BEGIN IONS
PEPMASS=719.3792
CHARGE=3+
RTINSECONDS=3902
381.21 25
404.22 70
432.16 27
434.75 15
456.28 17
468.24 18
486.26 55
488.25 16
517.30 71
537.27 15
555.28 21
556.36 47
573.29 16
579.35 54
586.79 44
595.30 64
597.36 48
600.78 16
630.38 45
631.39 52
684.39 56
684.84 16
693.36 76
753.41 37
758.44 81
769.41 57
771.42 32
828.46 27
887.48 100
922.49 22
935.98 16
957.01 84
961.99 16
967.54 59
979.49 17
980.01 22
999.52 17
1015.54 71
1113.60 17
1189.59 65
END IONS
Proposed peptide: VVSPTISSPVC(pam)QEQLIEAGK
Certainty: 99%
Intensity explained: 68%
Bonds covered: 12 of 19
Protein: Talin-2 (TLN2, Q9Y4G6)
Position in protein: 725-744
Species: Homo sapiens
Residues whose order the peaks leave open: P4-I6, P9-V10, E17-K20
Annotation: y4 404.22, int C(pam)QE 432.16, int PTISS 486.26, y5 517.30, b6-18 579.35, y10-17(2+) 586.79, y10(2+) 595.30, b6 597.36, y6 630.38, b7 684.39, y12-17(2+) 684.84, y12(2+) 693.36, b8-18 753.41, y7 758.44, b8 771.42, y8 887.48, y17(2+) 935.98, b10 967.54, y18(2+) 979.49, y9 1015.54, y10 1189.59

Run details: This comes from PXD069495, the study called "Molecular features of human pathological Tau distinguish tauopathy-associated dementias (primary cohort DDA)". The analysed material came from Homo sapiens. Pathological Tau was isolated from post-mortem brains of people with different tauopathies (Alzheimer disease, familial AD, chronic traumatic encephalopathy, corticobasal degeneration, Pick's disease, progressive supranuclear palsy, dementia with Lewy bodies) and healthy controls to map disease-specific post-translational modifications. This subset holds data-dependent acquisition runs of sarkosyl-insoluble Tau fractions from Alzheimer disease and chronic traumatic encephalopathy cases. Recorded for this sample: material: cerebral cortex; clinical group: chronic traumatic encephalopathy; extract: sarkosyl-insoluble fraction. Protease used: trypsin. Instrument used: timsTOF Pro.